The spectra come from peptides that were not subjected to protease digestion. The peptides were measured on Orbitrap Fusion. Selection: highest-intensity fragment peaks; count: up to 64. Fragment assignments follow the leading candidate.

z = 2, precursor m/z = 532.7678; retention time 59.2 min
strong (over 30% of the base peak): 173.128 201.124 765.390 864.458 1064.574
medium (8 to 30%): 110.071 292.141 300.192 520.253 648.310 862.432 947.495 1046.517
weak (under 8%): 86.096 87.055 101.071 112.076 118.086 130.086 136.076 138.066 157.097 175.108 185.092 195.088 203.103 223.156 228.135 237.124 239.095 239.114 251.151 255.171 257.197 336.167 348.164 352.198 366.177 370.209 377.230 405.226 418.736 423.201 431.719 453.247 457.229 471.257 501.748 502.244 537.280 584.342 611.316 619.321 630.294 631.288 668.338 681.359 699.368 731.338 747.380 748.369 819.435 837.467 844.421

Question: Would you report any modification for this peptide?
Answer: The answer is no.

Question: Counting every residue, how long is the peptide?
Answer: The peptide has 9 residues.

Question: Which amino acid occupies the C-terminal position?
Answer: L/I, leucine or isoleucine.

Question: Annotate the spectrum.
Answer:
370.21: y3
471.26: y4
584.34: y5
699.37: y6
862.43: y7
431.72: y7^2+
203.10: b2
352.20: y3-H2O
453.25: y4-H2O
681.36: y6-H2O
844.42: y7-H2O
185.09: b2-H2O
175.11: a2
86.10: imm(L/I)
110.07: imm(H)
136.08: imm(Y)

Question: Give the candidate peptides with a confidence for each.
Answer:
#1 TTYDLTHTL	0.99
Further peaks fit a co-eluting peptide: SLVPGHLDQV, charge 2, m/z 532.79; its peaks: y1 118.09, b2 201.12, b3 300.19, y5 611.32, y6 668.34, y7 765.39, b8 819.44, y8 864.46, b9 947.50